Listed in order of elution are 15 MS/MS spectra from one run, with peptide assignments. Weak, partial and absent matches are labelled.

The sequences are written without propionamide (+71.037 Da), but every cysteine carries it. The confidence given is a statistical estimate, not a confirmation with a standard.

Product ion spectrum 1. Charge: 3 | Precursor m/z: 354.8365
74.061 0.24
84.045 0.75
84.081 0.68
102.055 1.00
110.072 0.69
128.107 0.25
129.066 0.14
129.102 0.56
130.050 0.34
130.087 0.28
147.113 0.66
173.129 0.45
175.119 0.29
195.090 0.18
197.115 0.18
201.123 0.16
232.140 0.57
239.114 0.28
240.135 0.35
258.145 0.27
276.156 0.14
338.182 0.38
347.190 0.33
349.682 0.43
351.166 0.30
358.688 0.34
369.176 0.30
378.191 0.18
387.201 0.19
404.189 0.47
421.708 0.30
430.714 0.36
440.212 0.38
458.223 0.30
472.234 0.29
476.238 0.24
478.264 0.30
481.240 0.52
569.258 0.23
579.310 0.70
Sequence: EKEAEEAEK
Est. probability: 99%
Competing matches: none close
What each peak is: 147.113 (y1), 74.061 (y1++), 276.156 (y2), 347.190 (y3), 476.238 (y4), 258.145 (b2), 458.223 (b4), 129.102 (y1-H2O), 130.087 (y1-NH3), 240.135 (b2-H2O), 369.176 (b3-H2O), 440.212 (b4-H2O), 569.258 (b5-H2O), 102.055 (a1), 84.045 (E-H2O immonium), 84.081 (K-NH3 immonium)

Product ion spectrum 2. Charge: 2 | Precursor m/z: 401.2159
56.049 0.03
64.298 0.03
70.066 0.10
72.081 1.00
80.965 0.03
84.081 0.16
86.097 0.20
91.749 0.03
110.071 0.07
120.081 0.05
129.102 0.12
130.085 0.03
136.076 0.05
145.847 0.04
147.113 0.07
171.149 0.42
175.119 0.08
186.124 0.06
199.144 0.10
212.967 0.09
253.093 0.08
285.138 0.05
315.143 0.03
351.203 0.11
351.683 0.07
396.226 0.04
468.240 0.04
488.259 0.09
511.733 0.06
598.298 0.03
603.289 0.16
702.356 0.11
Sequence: VVDHFGK
Est. probability: 99%
Competing matches: none close
What each peak is: 147.113 (y1), 351.203 (y3), 488.259 (y4), 603.289 (y5), 702.356 (y6), 351.683 (y6++), 199.144 (b2), 598.298 (b5), 129.102 (y1-H2O), 130.085 (y1-NH3), 186.124 (y2-H2O), 171.149 (a2), 253.093 (internal DH), 72.081 (V immonium), 84.081 (K-NH3 immonium), 110.071 (H immonium), 120.081 (F immonium)

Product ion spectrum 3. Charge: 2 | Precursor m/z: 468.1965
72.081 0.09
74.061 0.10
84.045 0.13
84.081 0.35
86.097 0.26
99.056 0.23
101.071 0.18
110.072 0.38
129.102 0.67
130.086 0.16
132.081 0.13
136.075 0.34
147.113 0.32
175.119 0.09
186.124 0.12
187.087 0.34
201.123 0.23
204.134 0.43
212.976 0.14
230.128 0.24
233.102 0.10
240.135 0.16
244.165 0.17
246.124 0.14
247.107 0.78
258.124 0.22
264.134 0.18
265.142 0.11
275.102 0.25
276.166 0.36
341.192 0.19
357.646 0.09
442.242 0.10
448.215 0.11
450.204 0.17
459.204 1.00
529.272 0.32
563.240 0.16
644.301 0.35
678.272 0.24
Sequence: AWDDGDTR
Est. probability: 90%
Competing matches: none close
What each peak is: 175.119 (y1), 276.166 (y2), 448.215 (y4), 563.240 (y5), 678.272 (y6), 258.124 (b2), 230.128 (a2), 74.061 (T immonium)

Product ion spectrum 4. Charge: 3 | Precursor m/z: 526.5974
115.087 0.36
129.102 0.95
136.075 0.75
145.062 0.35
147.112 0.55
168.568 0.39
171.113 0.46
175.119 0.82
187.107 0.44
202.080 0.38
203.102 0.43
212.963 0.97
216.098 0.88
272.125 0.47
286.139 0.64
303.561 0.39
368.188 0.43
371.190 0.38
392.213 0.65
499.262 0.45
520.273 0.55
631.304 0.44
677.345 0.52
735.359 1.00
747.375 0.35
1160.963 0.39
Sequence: IGDVVGSSGASQQTSGK
Est. probability: 90%
Competing matches: none close
What each peak is: 147.112 (y1), 392.213 (y4), 520.273 (y5), 735.359 (y7), 368.188 (y7++), 171.113 (b2), 286.139 (b3), 129.102 (y1-H2O), 187.107 (y2-NH3), 631.304 (y6-NH3), 216.098 (internal SGA), 272.125 (internal GDV), 371.190 (internal GDVV)

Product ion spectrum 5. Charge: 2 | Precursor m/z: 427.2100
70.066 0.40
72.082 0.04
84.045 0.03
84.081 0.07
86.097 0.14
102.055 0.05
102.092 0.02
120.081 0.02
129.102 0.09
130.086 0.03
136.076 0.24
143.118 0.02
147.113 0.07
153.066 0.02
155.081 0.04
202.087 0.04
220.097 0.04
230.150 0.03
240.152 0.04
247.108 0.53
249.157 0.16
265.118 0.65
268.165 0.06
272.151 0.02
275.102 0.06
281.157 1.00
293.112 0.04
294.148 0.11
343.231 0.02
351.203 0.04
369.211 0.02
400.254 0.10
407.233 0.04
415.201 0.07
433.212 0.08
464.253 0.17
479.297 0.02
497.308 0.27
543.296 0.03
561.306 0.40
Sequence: EYPGLM[+15.9949]K
Est. probability: 99%
Competing matches: none close
What each peak is: 147.113 (y1), 294.148 (y2), 407.233 (y3), 464.253 (y4), 561.306 (y5), 281.157 (y5++), 293.112 (b2), 129.102 (y1-H2O), 130.086 (y1-NH3), 230.150 (y2-CH4SO), 343.231 (y3-CH4SO), 400.254 (y4-CH4SO), 497.308 (y5-CH4SO), 249.157 (y5-CH4SO++), 275.102 (b2-H2O), 102.055 (a1), 265.118 (a2), 155.081 (internal PG), 268.165 (internal PGL), 415.201 (internal PGLM[+15.9949]), 70.066 (P immonium), 84.045 (E-H2O immonium), 84.081 (K-NH3 immonium), 86.097 (L/I immonium), 136.076 (Y immonium)

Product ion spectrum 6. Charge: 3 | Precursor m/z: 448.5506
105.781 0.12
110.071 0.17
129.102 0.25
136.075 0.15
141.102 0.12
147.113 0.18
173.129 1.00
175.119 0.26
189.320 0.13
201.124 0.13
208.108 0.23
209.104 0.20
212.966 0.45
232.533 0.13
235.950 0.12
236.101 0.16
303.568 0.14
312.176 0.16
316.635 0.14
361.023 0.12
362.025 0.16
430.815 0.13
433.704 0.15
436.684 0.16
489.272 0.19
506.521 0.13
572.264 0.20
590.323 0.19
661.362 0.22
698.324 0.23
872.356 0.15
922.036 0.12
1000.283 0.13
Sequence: SITGLCQEEHR
Est. probability: 99%
Competing matches: none close
What each peak is: 175.119 (y1), 312.176 (y2), 698.324 (y5), 872.356 (y6), 436.684 (y6++), 572.264 (y9++), 201.124 (b2), 173.129 (a2), 110.071 (H immonium)

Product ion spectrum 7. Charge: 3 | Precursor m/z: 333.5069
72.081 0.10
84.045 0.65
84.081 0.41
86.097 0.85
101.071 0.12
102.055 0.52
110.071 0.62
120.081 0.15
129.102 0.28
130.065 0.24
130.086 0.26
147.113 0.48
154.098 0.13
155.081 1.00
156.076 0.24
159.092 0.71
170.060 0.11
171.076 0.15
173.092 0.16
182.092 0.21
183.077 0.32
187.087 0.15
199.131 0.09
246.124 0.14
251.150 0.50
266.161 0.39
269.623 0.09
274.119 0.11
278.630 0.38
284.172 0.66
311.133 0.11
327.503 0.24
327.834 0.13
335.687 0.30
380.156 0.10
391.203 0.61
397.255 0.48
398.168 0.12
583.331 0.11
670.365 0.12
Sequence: QAESWLHK
Est. probability: 99%
Competing matches: none close
What each peak is: 147.113 (y1), 284.172 (y2), 397.255 (y3), 199.131 (y3++), 583.331 (y4), 670.365 (y5), 335.687 (y5++), 129.102 (y1-H2O), 130.086 (y1-NH3), 266.161 (y2-H2O), 391.203 (y6-H2O++), 182.092 (b2-H2O), 183.077 (b2-NH3), 311.133 (b3-H2O), 398.168 (b4-H2O), 101.071 (a1), 327.503 (precursor-H2O+++), 327.834 (precursor-NH3+++), 246.124 (internal SW-CO), 251.150 (internal LH), 274.119 (internal SW), 84.045 (E-H2O immonium), 84.081 (K-NH3 immonium), 86.097 (L/I immonium), 102.055 (E immonium), 110.071 (H immonium), 159.092 (W immonium)

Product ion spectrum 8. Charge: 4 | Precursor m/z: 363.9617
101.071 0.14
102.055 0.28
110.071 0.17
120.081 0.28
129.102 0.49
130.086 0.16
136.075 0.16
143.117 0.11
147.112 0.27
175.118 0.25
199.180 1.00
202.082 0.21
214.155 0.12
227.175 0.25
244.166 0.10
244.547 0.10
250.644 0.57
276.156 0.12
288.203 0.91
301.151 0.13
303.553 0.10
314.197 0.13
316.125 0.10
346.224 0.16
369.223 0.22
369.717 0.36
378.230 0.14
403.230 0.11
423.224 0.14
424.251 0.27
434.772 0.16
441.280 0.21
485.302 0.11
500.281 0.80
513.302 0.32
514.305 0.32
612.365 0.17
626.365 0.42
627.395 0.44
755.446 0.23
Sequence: NSNVGLIQLNRPK
Est. probability: 99%
Competing matches: none close
What each peak is: 147.112 (y1), 244.166 (y2), 514.305 (y4), 627.395 (y5), 314.197 (y5++), 755.446 (y6), 378.230 (y6++), 434.772 (y7++), 202.082 (b2), 316.125 (b3), 129.102 (y1-H2O), 130.086 (y1-NH3), 369.717 (y6-NH3++), 301.151 (internal SNV), 101.071 (Q immonium)

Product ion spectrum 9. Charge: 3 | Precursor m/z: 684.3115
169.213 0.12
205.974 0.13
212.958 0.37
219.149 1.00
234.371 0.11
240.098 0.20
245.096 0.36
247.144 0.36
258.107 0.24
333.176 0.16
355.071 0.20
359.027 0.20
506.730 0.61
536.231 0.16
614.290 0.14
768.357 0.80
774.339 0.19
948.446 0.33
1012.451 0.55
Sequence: FVEQLGSYDPM[+15.9949]PNSHGEK
Est. probability: 90%
Competing matches: none close
What each peak is: 333.176 (y3), 768.357 (y7), 1012.451 (y9), 506.730 (y9++), 774.339 (y14++), 247.144 (b2), 948.446 (y9-CH4SO), 219.149 (a2), 240.098 (internal EQ-H2O), 245.096 (internal PM[+15.9949]), 258.107 (internal EQ)

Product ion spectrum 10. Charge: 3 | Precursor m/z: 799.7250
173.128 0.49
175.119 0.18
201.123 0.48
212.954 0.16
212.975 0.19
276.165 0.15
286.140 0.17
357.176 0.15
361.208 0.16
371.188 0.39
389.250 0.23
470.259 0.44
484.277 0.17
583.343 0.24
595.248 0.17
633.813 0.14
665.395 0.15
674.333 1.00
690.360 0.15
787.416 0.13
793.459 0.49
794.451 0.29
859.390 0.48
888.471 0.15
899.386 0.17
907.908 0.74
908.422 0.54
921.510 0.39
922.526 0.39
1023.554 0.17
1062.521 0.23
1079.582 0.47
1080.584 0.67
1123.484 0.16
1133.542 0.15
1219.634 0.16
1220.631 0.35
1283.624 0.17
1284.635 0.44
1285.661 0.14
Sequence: AIVDALPPPCESACTIPTDVDK
Est. probability: 90%
Competing matches: none close
What each peak is: 361.208 (y3), 674.333 (y6), 787.416 (y7), 888.471 (y8), 1062.521 (y9), 1133.542 (y10), 859.390 (y15++), 907.908 (y16++), 470.259 (b5), 583.343 (b6), 286.140 (internal VDA)
Apparently also in the isolation window: SIIGM[+15.9949]GTGAGAYILTR (2+), giving 175.119 (y1), 201.123 (b2), 276.165 (y2), 389.250 (y3), 665.395 (y5), 793.459 (y7), 921.510 (y9), 1079.582 (y11)

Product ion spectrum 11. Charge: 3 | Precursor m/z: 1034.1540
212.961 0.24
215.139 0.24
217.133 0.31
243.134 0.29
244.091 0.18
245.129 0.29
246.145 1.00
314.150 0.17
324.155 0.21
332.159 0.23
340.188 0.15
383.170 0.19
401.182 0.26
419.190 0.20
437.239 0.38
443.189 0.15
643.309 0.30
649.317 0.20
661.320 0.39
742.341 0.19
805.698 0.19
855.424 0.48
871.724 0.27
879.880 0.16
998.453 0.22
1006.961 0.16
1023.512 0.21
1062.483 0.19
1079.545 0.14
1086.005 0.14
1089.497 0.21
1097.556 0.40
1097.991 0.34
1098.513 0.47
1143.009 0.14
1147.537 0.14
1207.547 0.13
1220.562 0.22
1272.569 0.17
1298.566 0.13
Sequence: IEPFSSPPELPDVM[+15.9949]KPQDSGSSANEQAVQ
Est. probability: 60%
Competing matches: none close
What each peak is: 246.145 (y2), 1220.562 (y23++), 243.134 (b2), 340.188 (b3), 661.320 (b6), 855.424 (b8), 1097.556 (b10), 742.341 (y7-NH3), 643.309 (b6-H2O), 1079.545 (b10-H2O), 215.139 (a2), 314.150 (internal PFS-H2O), 324.155 (internal PPE), 332.159 (internal PFS), 419.190 (internal PFSS), 437.239 (internal PPEL), 443.189 (internal ANEQ), 649.317 (internal PPELPD)

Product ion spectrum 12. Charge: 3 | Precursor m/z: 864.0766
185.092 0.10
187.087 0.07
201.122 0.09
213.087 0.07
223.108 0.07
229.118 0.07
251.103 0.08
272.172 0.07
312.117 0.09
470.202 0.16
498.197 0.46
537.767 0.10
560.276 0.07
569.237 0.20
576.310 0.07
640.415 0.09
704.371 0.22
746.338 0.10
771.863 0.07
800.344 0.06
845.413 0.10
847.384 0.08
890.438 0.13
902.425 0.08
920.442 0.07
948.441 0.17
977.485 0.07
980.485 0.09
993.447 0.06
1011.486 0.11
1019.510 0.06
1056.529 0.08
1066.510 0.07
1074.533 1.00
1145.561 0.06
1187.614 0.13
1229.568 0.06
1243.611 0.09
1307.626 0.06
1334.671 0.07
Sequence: [-17.0265]-QAEWAPDFGPSSFIPSWGATATGAR
Est. probability: 90%
Competing matches: none close
What each peak is: 576.310 (y6), 704.371 (y8), 890.438 (y9), 977.485 (y10), 1074.533 (y11), 537.767 (y11++), 1187.614 (y12), 1334.671 (y13), 1011.486 (y20++), 312.117 (b3), 498.197 (b4), 569.237 (b5), 1056.529 (y11-H2O), 470.202 (a4), 185.092 (internal PS), 213.087 (internal PD)

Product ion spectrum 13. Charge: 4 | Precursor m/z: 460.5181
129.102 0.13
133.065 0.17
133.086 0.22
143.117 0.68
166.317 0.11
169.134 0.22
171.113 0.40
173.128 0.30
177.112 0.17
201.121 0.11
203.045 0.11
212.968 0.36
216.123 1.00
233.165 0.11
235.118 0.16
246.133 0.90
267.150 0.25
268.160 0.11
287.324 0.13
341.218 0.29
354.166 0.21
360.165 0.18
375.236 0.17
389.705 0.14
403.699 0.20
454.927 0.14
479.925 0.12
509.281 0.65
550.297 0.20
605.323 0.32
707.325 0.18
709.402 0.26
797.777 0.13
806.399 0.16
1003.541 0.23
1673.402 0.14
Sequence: GLVAVPVSIFFSLPHQK
Est. probability: 90%
Competing matches: none close
What each peak is: 509.281 (y4), 709.402 (y6), 1003.541 (y8), 171.113 (b2), 341.218 (b4), 129.102 (y1-H2O), 550.297 (y9-NH3++), 143.117 (a2)

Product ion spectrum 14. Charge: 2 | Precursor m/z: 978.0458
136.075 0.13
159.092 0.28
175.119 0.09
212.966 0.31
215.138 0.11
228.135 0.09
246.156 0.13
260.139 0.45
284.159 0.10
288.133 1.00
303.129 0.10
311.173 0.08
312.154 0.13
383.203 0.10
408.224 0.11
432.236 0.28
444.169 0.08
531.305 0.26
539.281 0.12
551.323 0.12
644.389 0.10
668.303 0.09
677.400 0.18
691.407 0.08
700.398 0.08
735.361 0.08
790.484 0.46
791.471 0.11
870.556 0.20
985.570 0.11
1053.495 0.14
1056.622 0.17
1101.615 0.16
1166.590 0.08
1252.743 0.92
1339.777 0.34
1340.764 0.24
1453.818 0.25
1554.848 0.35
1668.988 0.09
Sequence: TWITNSPVADLLIVWAR
Est. probability: 99%
Competing matches: none close
What each peak is: 175.119 (y1), 246.156 (y2), 432.236 (y3), 531.305 (y4), 644.389 (y5), 870.556 (y7), 1056.622 (y9), 1252.743 (y11), 1339.777 (y12), 1453.818 (y13), 288.133 (b2), 260.139 (a2), 215.138 (internal IT), 284.159 (internal SPV), 303.129 (internal TNS), 159.092 (W immonium)

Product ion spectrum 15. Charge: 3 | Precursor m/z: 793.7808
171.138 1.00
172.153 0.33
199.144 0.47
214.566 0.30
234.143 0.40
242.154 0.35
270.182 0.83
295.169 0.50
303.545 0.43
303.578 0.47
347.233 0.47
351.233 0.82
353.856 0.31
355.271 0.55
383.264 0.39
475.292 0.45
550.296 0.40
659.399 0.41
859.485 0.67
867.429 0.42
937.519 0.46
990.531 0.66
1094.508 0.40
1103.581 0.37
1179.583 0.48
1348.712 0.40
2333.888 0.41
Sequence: LGVIIDLAHVSVATMEAALQLSK
Est. probability: 90%
Competing matches: none close
What each peak is: 234.143 (y2), 347.233 (y3), 475.292 (y4), 659.399 (y6), 859.485 (y8), 990.531 (y9), 1348.712 (y13), 270.182 (b3), 383.264 (b4), 355.271 (a4)

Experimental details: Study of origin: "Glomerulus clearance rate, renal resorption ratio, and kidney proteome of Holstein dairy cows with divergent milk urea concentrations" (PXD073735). Sampled organism(s): Bos taurus. Sample details: strain: German Holstein; material: kidney cortex and medulla; medium: total mixed ration, 15% crude protein. Proteolytic enzyme: trypsin. The peptides were measured on Q Exactive HF.